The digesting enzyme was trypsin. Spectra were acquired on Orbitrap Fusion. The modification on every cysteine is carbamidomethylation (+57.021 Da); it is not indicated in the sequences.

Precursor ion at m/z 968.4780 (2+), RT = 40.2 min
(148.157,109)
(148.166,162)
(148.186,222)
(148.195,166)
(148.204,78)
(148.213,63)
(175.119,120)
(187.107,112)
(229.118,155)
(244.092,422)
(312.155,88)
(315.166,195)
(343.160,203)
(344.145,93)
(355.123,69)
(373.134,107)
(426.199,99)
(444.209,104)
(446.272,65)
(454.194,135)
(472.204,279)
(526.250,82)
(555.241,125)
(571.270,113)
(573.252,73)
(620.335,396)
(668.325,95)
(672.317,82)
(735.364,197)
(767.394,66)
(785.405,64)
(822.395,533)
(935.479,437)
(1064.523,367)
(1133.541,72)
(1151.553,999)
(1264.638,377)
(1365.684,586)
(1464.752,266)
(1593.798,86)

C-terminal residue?
Arginine (R).

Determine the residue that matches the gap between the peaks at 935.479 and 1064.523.
For a gap of 129.044, the match is glutamate (E), with residue mass 129.043.

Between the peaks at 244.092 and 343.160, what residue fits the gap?
The gap is 99.068, which matches valine (V), residue mass 99.068.

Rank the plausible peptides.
{"GADVEVTLSEISDSSGTIR": "99%"}

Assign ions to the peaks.
1151.553 -> y_11 | 1365.684 -> y_13 | 822.395 -> y_8 | 935.479 -> y_9 | 244.092 -> b_3 | 620.335 -> y_6 | 1264.638 -> y_12 | 1064.523 -> y_10 | 472.204 -> b_5 | 1464.752 -> y_14 | 343.160 -> b_4 | 735.364 -> y_7 | 315.166 -> a_4 | 229.118 -> int(VE) | 454.194 -> b_5-H2O | 175.119 -> y_1 | 571.270 -> b_6 | 444.209 -> a_5 | 344.145 -> int(DVE) | 1593.798 -> y_15 | 672.317 -> b_7 | 1133.541 -> y_11-H2O | 767.394 -> b_8-H2O | 446.272 -> y_4 | 785.405 -> b_8

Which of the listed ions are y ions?
y1, y4, y6, y7, y8, y9, y10, y11, y12, y13, y14 and y15.

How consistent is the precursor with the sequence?
Calculated m/z 968.4789 implies an error of -0.9 ppm.

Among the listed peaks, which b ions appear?
b3, b4, b5, b6, b7 and b8.